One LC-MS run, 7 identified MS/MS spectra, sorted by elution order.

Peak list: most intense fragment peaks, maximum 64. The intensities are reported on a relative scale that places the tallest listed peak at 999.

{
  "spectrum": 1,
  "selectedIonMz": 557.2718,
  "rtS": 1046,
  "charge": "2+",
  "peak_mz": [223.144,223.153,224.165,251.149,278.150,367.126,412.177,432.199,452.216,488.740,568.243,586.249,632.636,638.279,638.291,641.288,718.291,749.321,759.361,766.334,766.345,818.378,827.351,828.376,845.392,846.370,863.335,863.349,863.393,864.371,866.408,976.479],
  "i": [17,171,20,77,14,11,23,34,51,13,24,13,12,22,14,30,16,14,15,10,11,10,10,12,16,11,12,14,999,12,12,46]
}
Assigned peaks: 223.15 [a2] | 251.15 [b2] | 278.15 [y2] | 432.20 [y8^2+] | 452.22 [y4] | 488.74 [y9^2+] | 586.25 [internal PQADSS] | 638.28 [y6] | 749.32 [y7-NH3] | 766.35 [y7] | 818.38 [b8-H2O] | 845.39 [y8-H2O] | 846.37 [y8-NH3] | 863.39 [y8] | 976.48 [y9]
Candidate peptides:
- HIPQADSSMK: 99%
PTMs: none
Bond coverage: 6 of 9

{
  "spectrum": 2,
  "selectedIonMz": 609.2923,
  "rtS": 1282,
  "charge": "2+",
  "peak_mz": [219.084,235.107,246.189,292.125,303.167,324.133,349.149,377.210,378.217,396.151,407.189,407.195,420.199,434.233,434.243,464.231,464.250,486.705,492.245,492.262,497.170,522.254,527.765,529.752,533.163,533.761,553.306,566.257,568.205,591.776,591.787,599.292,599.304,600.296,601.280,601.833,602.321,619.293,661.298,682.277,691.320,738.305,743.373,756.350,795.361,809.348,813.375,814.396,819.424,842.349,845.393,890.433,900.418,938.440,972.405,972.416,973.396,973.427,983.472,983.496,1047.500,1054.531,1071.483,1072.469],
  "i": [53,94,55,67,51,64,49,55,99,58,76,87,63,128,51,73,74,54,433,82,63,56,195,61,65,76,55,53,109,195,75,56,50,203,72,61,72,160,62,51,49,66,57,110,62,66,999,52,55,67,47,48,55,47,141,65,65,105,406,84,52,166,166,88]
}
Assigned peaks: 235.11 [b2] | 292.13 [b3] | 396.15 [internal HEE] | 407.19 [y7^2+] | 486.71 [b9^2+] | 492.25 [y9^2+] | 527.77 [y10^2+] | 599.29 [b6] | 600.30 [precursor-H2O^2+] | 601.28 [y5-H2O] | 619.29 [y5] | 756.35 [y6] | 795.36 [y7-H2O] | 813.38 [y7] | 972.41 [b9] | 983.47 [y9] | 1054.53 [y10] | 1071.48 [b10]
Candidate peptides:
- YAGIGHEEDVK: 99%
PTMs: none
Bond coverage: 8 of 10

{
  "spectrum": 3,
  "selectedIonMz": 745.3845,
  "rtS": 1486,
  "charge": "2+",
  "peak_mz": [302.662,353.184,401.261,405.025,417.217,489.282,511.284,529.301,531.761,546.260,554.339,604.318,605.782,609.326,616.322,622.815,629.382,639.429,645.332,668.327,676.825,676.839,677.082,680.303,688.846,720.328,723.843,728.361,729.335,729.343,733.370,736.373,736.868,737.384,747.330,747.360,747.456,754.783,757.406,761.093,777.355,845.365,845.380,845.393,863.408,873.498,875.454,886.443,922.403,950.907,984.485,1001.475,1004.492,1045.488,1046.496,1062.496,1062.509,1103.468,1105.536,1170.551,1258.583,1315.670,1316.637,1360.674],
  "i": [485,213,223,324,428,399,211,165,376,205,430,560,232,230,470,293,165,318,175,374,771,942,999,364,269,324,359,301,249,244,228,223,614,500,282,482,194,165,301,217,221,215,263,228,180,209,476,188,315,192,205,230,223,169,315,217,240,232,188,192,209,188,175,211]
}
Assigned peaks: 489.28 [y4] | 511.28 [b5-H2O] | 529.30 [b5] | 531.76 [y9^2+] | 604.32 [y5] | 645.33 [y11^2+] | 688.85 [y12^2+] | 733.37 [y6] | 736.37 [precursor-H2O^2+] | 736.87 [precursor-NH3^2+] | 757.41 [b7] | 845.38 [y7-NH3] | 886.44 [b8] | 1001.48 [b9] | 1045.49 [y9-NH3] | 1062.51 [y9] | 1315.67 [b12]
Candidate peptides:
- ISNITVEEDSARR: 99%
PTMs: none
Bond coverage: 8 of 12

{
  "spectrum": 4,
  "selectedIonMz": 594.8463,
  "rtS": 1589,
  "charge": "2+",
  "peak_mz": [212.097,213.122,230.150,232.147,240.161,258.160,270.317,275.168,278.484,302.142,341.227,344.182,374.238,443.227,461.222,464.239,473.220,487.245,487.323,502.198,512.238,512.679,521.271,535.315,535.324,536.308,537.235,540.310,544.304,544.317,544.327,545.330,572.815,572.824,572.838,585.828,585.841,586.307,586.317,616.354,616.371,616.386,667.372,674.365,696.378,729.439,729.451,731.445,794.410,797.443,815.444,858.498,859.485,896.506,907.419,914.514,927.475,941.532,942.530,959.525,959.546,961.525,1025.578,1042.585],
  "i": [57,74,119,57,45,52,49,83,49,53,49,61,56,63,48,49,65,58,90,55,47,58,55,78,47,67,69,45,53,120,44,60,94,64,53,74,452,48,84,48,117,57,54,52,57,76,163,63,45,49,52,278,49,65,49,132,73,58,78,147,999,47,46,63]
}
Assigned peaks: 213.12 [b2-NH3] | 230.15 [b2] | 275.17 [y2] | 344.18 [internal TEI] | 374.24 [y3] | 473.22 [internal TEIE] | 487.32 [y4] | 535.32 [y9-H2O^2+] | 544.32 [y9^2+] | 585.84 [precursor-H2O^2+] | 616.37 [y5] | 729.45 [y6] | 797.44 [b7-H2O] | 815.44 [b7] | 858.50 [y7] | 896.51 [b8-H2O] | 914.51 [b8] | 941.53 [y8-H2O] | 942.53 [y8-NH3] | 959.55 [y8] | 1042.59 [b9]
Candidate peptides:
- TKTEIELVQK: 99%
PTMs: none
Bond coverage: 9 of 9

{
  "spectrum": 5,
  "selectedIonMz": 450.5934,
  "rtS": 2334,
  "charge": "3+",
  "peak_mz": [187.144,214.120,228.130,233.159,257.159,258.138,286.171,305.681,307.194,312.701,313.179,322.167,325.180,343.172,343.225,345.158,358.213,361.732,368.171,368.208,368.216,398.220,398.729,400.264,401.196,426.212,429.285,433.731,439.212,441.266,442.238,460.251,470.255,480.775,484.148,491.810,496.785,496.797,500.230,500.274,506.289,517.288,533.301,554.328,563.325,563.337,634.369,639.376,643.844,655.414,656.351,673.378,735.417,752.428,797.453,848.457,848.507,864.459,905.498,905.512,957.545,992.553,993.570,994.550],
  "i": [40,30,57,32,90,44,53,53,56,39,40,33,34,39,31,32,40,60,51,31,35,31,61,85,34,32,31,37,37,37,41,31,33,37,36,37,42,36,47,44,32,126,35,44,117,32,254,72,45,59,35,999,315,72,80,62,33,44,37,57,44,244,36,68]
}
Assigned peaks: 358.21 [b3] | 368.21 [y6^2+] | 400.26 [y3] | 496.79 [y9^2+] | 563.33 [y4] | 634.37 [y5] | 735.42 [y6] | 848.51 [y7] | 905.51 [y8] | 992.55 [y9]
Candidate peptides:
- MIISGLTAYPRK: 99%
PTMs: none
Bond coverage: 7 of 11

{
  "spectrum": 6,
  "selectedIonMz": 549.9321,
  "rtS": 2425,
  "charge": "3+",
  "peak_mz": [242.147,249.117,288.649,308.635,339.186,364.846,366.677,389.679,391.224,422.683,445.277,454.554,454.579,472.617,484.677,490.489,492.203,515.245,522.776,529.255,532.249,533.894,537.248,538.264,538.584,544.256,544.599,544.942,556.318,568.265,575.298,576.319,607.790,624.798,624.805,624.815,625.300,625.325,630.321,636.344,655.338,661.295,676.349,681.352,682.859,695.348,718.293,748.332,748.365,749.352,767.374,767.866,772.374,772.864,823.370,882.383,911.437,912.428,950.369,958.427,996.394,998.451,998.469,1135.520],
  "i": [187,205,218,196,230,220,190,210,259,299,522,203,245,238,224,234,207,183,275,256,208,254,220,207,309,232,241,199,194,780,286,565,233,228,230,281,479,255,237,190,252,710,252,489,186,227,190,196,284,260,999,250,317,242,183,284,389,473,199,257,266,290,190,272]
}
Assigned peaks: 445.28 [y4] | 544.26 [precursor-NH3^3+] | 568.27 [y10^2+] | 576.32 [y5] | 624.81 [y11^2+] | 681.35 [y12^2+] | 748.37 [y7] | 767.37 [y14^2+] | 911.44 [y8] | 998.47 [y9] | 1135.52 [y10]
Candidate peptides:
- NGDILHSYGDMNLAK: 99%
PTMs: none
Bond coverage: 9 of 14

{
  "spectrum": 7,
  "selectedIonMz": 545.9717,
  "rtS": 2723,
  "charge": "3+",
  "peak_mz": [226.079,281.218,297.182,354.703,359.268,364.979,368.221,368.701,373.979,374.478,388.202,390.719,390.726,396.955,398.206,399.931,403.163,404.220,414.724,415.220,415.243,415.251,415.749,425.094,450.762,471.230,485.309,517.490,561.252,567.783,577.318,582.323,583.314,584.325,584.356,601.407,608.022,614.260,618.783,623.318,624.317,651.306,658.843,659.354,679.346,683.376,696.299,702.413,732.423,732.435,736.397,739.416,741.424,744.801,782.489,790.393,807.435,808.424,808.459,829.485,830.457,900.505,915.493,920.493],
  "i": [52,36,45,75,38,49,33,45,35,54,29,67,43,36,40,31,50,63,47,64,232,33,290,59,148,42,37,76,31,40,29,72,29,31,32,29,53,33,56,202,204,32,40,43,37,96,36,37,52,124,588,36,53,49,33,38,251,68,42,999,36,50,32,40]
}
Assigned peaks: 359.27 [y3] | 368.70 [b8^2+] | 398.21 [internal KPGD] | 404.22 [b9^2+] | 415.24 [y7^2+] | 450.76 [y8^2+] | 471.23 [internal PMEI] | 584.33 [y11-H2O^2+] | 584.36 [y5-NH3] | 623.32 [b7] | 683.38 [internal PMEIIV] | 732.42 [y14-H2O^2+] | 732.44 [y6] | 736.40 [b8] | 741.42 [y14^2+] | 807.44 [b9] | 829.49 [y7] | 900.51 [y8]
Candidate peptides:
- GPAKPGDIAPMEIIVK: 90%
PTMs: none
Bond coverage: 6 of 15

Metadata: This sample is of Candidatus Lokiarchaeum ossiferum origin. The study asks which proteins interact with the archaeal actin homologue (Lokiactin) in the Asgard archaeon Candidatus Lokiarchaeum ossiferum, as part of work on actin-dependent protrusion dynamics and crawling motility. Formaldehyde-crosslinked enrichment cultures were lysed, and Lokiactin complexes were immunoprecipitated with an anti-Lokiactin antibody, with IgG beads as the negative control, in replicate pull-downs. Sample details: material: formaldehyde-crosslinked cell lysate; treatment: IgG beads (control); extract: immunoprecipitation, on-bead digest. Proteins were cut into peptides with trypsin. The mass spectrometer was timsTOF HT.